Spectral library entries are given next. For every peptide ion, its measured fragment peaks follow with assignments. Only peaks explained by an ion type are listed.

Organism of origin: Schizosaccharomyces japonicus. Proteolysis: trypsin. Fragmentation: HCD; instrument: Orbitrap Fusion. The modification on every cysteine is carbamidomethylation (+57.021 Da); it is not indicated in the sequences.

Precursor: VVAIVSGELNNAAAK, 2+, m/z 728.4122
157.133/4 internal-AI-CO
171.149/9 a2
185.128/4 internal-AI
199.144/19 b2
270.181/48 b3
284.198/8 internal-VAI
355.270/15 a4
360.223/4 y4
383.266/28 b4
482.336/7 b5
537.279/4 y11²⁺
588.310/11 y6
701.396/13 y7
830.440/9 y8
887.458/53 y9
956.470/3 y10-H2O
974.491/100 y10
1073.559/84 y11
1186.644/14 y12
1257.677/16 y13
Chance of being right: 99%

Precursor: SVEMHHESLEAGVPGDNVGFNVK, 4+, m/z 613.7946
159.112/5 a2
270.108/13 internal-PGD
319.139/4 internal-GFN
360.224/3 y3
384.151/27 internal-PGDN
469.196/5 b8²⁺
483.223/6 internal-PGDNV
507.288/4 y4
514.763/4 y10-H2O²⁺
515.254/17 y10-NH3²⁺
516.732/6 b9-H2O²⁺
523.767/48 y10²⁺
525.739/8 b9²⁺
564.315/70 y5
590.259/26 b10²⁺
616.770/6 b11-H2O²⁺
625.778/25 b11²⁺
645.285/7 b12-H2O²⁺
654.289/100 b12²⁺
663.382/11 y6
703.823/18 b13²⁺
777.426/9 y7
838.373/3 b16²⁺
850.360/3 b7
892.448/6 y8
895.404/3 b17²⁺
932.447/7 y9-NH3
937.389/5 b8
949.474/19 y9
964.442/7 b19-H2O²⁺
1029.500/8 y10-NH3
1046.527/15 y10
1050.463/6 b9
1179.517/3 b10
1307.577/7 b12
1406.641/8 b13
Chance of being right: 99%